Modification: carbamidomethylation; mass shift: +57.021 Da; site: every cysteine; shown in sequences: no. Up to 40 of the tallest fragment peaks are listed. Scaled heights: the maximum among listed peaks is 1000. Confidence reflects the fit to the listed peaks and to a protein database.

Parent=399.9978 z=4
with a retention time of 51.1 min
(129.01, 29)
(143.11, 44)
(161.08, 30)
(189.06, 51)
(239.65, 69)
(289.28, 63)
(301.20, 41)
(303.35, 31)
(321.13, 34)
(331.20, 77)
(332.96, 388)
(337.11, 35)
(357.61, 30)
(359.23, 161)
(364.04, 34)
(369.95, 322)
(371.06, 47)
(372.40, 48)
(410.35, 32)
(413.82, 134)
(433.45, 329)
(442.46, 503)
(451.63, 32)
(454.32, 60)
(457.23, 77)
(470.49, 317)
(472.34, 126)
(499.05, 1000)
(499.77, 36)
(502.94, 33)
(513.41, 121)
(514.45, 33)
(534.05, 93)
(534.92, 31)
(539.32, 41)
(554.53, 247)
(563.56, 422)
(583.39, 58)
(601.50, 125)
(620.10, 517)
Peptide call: TSGIIEIEIKPLRK
Estimated probability: 99%
Elemental formula: C72H129N19O21
Theoretical neutral mass: 1595.9610 Da
Precursor mass error: +0.7 ppm
Matched intensity: 67%
Bond coverage: 7 of 13
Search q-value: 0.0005
Precursor neutral mass: 1595.962 Da
Assignments:
(129.01, 29) unknown
(143.11, 44) unknown
(161.08, 30) a2
(189.06, 51) b2
(239.65, 69) unknown
(289.28, 63) unknown
(301.20, 41) unknown
(303.35, 31) y2
(321.13, 34) unknown
(331.20, 77) unknown
(332.96, 388) y8+++
(337.11, 35) unknown
(357.61, 30) unknown
(359.23, 161) b4
(364.04, 34) unknown
(369.95, 322) unknown
(371.06, 47) unknown
(372.40, 48) unknown
(410.35, 32) unknown
(413.82, 134) unknown
(433.45, 329) unknown
(442.46, 503) y7++
(451.63, 32) unknown
(454.32, 60) b5-H2O
(457.23, 77) unknown
(470.49, 317) unknown
(472.34, 126) b5
(499.05, 1000) y8++
(499.77, 36) unknown
(502.94, 33) unknown
(513.41, 121) y4
(514.45, 33) y4 13C
(534.05, 93) b10-H2O++
(534.92, 31) unknown
(539.32, 41) unknown
(554.53, 247) y9-H2O++
(563.56, 422) y9++
(583.39, 58) b6-H2O
(601.50, 125) b6
(620.10, 517) y10++

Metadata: Organisms in this study: Mus musculus and Rattus norvegicus. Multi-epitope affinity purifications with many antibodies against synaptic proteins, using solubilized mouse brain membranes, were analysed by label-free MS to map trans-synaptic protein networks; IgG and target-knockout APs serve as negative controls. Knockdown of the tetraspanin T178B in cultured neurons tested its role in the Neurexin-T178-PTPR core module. Digestion was done with trypsin. Dissociation method: CID. Expect fragment mass errors of up to 0.5 m/z.